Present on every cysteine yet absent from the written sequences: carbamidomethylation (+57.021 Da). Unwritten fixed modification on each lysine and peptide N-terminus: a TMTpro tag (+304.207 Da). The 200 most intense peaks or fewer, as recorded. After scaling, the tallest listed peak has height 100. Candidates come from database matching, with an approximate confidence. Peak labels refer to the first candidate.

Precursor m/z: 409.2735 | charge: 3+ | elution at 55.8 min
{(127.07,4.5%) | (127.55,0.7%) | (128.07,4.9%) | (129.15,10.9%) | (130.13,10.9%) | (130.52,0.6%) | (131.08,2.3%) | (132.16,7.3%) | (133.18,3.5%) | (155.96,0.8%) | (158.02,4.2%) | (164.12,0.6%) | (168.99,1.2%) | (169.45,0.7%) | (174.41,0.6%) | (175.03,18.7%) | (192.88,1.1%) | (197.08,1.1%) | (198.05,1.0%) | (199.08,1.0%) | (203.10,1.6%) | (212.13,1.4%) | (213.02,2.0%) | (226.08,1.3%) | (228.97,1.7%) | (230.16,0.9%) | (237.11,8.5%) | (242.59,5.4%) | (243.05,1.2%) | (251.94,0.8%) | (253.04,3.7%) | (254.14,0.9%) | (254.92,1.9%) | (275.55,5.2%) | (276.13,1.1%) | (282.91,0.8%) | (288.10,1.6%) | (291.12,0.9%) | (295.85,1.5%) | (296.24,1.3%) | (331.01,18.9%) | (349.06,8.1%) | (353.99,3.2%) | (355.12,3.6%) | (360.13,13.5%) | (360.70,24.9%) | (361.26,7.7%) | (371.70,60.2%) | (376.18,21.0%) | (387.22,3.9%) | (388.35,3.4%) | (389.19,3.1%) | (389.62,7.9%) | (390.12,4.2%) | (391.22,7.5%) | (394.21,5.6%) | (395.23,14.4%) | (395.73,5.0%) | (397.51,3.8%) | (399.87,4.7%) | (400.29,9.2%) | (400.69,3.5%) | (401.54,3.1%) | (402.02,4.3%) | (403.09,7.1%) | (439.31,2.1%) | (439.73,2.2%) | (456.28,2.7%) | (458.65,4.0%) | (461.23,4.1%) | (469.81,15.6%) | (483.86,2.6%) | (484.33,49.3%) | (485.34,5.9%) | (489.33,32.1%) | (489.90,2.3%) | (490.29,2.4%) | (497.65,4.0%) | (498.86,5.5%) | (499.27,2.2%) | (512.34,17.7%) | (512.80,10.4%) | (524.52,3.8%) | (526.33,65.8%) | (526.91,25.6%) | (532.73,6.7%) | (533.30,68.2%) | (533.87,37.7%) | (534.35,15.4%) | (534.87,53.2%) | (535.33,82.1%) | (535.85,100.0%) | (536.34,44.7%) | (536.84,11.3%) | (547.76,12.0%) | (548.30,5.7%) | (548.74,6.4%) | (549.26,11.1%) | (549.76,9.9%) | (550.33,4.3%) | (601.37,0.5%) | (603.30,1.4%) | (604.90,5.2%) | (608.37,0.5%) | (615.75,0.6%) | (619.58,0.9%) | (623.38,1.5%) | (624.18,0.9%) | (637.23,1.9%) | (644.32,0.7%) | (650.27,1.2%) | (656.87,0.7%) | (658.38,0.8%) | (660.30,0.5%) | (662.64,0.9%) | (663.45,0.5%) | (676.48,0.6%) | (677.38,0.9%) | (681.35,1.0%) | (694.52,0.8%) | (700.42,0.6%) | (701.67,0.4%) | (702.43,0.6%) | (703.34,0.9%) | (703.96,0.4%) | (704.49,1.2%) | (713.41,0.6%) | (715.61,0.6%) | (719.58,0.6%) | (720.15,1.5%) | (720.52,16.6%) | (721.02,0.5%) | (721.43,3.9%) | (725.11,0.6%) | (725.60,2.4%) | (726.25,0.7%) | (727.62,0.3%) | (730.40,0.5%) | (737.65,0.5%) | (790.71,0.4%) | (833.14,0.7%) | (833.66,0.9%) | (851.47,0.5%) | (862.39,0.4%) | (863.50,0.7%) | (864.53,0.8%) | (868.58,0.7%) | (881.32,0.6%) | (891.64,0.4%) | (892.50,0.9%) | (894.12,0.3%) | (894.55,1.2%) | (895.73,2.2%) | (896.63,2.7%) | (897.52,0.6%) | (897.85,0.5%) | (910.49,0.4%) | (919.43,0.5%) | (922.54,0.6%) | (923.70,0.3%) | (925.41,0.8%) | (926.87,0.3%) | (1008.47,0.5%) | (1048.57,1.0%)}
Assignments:
* 526.33 = b7²⁺
* 371.70 = b4²⁺
* 484.33 = y4
* 489.33 = b2
* 376.18 = b1
* 175.03 = y1
* 720.52 = y6-NH3
* 469.81 = b6²⁺
* 485.34 = y4 M+1
* 242.59 = y4²⁺
* 387.22 = y3
First choice: ALPRPVLR
Certainty: 99%
Modifications: only the fixed ones
Elemental formula: C50[13C]7H101N15[15N]2O12
Share of listed intensity explained: 25%
Backbone bonds with an ion: 6 of 7
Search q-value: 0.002
Protein: NACHT domain-containing protein (KY5_5714c, A0A291QGJ9)
Taxon: Streptomyces formicae
Order not fixed by the main ion series: P3-R4

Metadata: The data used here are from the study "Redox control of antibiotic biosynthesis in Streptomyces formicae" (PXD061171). The biological source of the sample is Streptomyces formicae. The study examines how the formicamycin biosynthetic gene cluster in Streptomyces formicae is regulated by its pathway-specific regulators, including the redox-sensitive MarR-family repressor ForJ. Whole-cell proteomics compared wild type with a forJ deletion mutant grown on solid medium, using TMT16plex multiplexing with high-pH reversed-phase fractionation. The protease here was trypsin. Data were collected with CID fragmentation on Orbitrap Eclipse. Expect fragment mass errors of up to 0.5 m/z.